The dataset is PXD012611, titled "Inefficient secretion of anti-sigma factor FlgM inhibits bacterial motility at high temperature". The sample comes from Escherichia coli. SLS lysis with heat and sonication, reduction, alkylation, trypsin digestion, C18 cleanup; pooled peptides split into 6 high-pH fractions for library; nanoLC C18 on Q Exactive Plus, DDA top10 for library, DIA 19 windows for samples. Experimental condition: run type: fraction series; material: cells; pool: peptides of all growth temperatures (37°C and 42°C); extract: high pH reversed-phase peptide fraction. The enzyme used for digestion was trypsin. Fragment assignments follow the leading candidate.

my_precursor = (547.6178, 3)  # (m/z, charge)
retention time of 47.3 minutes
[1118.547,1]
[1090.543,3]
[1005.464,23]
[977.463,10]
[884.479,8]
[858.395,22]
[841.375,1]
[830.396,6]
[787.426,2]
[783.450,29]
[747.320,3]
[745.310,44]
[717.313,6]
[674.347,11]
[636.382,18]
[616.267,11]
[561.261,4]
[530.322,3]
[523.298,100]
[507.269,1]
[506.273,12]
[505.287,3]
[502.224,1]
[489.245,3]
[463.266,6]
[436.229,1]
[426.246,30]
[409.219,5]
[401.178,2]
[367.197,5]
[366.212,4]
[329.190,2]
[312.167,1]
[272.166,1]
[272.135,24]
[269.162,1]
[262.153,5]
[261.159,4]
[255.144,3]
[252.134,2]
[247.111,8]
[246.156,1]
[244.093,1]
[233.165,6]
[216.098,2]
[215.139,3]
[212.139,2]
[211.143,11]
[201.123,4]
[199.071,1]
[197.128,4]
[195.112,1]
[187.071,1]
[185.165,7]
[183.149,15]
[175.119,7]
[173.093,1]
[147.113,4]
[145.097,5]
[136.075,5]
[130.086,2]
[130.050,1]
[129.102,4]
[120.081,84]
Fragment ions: 120.081 Imm-F, 175.119 y1, 183.149 internal-IP-CO, 195.112 internal-PP, 211.143 internal-IP, 216.098 internal-TN, 233.165 internal-LF-CO, 244.093 internal-NE, 252.134 internal-PPG, 255.144 y2-NH3, 261.159 internal-LF, 262.153 y5++, 272.135 b2, 312.167 y3-NH3, 329.190 y3, 401.178 b3, 409.219 y4-NH3, 426.246 y4, 502.224 b4, 506.273 y5-NH3, 523.298 y5, 616.267 b5, 636.382 y6, 717.313 a6, 745.310 b6, 783.450 y7, 830.396 a7, 841.375 b7-NH3, 858.395 b7, 977.463 a8, 1005.464 b8, 1118.547 b9
Hits: {"RN(deam)ETNELFIPPGPR": "very high, 99%"}
Theoretical neutral mass: 1639.8318 Da; Precursor error: -0.2 ppm; Explained intensity: 81%; Protein's organism: Escherichia coli; Neutral mass: 1639.832 Da